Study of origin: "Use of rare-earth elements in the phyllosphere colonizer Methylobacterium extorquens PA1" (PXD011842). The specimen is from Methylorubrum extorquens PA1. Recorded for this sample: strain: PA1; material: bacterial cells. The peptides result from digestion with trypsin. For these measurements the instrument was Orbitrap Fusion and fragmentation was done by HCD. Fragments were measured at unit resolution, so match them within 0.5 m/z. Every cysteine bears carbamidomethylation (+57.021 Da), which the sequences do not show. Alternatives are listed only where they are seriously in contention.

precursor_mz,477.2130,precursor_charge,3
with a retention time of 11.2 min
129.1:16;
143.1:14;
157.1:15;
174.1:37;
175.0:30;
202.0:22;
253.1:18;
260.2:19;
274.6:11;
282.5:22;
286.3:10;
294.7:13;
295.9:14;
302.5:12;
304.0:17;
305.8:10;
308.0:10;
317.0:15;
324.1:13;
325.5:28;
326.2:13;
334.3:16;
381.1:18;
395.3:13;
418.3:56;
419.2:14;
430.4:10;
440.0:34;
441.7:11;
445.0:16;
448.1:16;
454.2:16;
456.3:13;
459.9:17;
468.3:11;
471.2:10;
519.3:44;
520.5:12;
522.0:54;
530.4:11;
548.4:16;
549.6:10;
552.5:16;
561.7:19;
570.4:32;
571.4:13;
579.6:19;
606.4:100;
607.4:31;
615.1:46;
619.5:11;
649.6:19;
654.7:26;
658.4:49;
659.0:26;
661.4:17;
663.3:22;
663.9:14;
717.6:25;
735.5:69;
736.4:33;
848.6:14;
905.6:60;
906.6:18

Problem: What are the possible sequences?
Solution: {"NSADHGIESTNER": 0.99}

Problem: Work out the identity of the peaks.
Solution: a2+ (174.1); b2+ (202.0); y2+ or y5++ (304.0); y3+ (418.3); y3+ 13C (419.2); b9++ (456.3); y4+ (519.3); y4+ 13C (520.5); y9++ (522.0); y10++ (579.6); y5+ (606.4); y5+ 13C (607.4); y11++ (615.1); b12-H2O++ (619.5); y12++ (658.4); y6+ (735.5); y6+ 13C (736.4); y7+ (848.6); y8+ (905.6); y8+ 13C (906.6)

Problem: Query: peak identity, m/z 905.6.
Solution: For m/z 905.6, the assignment is y8+: the last 8 residues (GIESTNER), charge 1+.